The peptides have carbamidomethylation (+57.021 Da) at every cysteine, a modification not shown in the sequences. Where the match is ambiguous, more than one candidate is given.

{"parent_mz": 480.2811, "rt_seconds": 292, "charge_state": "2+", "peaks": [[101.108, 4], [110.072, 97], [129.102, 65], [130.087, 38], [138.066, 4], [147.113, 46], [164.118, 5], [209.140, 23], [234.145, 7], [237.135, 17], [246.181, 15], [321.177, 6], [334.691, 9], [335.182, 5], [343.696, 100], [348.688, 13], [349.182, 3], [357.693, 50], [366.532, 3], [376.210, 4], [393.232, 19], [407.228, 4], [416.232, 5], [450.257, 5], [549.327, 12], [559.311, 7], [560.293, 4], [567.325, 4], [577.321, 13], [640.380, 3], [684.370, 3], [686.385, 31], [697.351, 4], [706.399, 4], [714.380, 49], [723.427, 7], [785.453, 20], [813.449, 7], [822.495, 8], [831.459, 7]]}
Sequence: HVRPSHVK, probability 0.99
Mods: none; Explained intensity: 78%; Bond coverage: 6 of 7; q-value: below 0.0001; Protein: Pyrethroid hydrolase Ces2a (Ces2a, Q8QZR3); Protein positions: 446-453; Protein's organism: Mus musculus; Neutral mass: 958.548 Da; Order not shown by the fragments: P4-S5
Peak identities: 101.11: imm K | 110.07: imm H | 129.10: y1-H2O | 130.09: y1-NH3 | 147.11: y1 | 209.14: a2 | 237.14: b2 | 246.18: y2 | 348.69: b6-H2O++ | 349.18: b6-NH3++ | 357.69: b6++ | 376.21: b3-NH3 | 393.23: b3 | 407.23: b7++ | 549.33: a5 | 559.31: b5-H2O | 560.29: b5-NH3 | 567.33: y5 | 577.32: b5 | 686.39: a6 | 697.35: b6-NH3 | 706.40: y6-NH3 | 714.38: b6 | 723.43: y6 | 785.45: a7 | 813.45: b7 | 822.50: y7

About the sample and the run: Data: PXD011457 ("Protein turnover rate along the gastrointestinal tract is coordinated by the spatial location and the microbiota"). In terms of species, the sample is from Mus musculus. Epithelial cells were lysed in boiling SDS buffer, digested with LysC by FASP and fractionated by SAX into pH fractions. Mucus samples were prepared by FASP with guanidinium chloride. Analysis was by nanoLC-MS/MS on a Q Exactive. Sample details: fraction: SAX fraction pH 11. How were the ions fragmented? By HCD.